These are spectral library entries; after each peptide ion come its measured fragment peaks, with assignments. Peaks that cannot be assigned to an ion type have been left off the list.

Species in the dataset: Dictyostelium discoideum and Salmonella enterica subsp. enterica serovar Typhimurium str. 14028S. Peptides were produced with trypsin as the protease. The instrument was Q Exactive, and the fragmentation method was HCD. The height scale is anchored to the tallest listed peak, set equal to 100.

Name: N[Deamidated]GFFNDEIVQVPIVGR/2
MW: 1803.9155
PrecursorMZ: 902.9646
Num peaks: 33
120.080 38 immonium F
175.118 6 y1
232.139 22 y2
262.117 4 FN internal
292.128 8 a3
320.122 19 b3
331.207 10 y3
359.118 5 NDE internal
377.144 5 FND internal
439.195 7 a4
467.191 5 b4
472.203 3 NDEI internal
506.187 4 FNDE internal
524.317 4 y5-NH3
541.343 100 y5
564.206 9 b5-NH3
581.230 3 b5
640.411 28 y6
679.234 9 b6-NH3
696.259 4 b6
751.442 5 y7-NH3
768.469 39 y7
807.287 4 b7-H2O
808.275 9 b7-NH3
825.300 6 b7
867.536 61 y8
921.357 4 b8-NH3
938.382 4 b8
980.620 27 y9
1109.664 16 y10
1224.689 18 y11
1338.730 21 y12
1485.795 4 y13
ID confidence: highly likely

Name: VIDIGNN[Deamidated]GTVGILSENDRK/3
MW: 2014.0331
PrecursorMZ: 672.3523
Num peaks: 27
129.102 16 y1-H2O
130.086 7 y1-NH3
147.112 10 y1
173.128 6 TV-CO internal
185.164 100 a2
201.122 40 TV internal
213.159 34 b2
229.117 16 ID internal
286.137 6 DIG internal
303.213 16 y2
328.185 50 b3
418.237 6 y3
532.278 8 y4
644.842 21 y12++
702.356 16 y13++
748.354 29 y6
759.375 9 y14++
779.365 9 y15-NH3++
787.888 27 y15++
788.389 29 y15++ 13C
844.420 9 y16++
861.439 33 y7
893.427 6 y17-NH3++
901.938 20 y17++
1031.543 43 y9
1130.617 13 y10
1288.662 8 y12
ID confidence: almost certain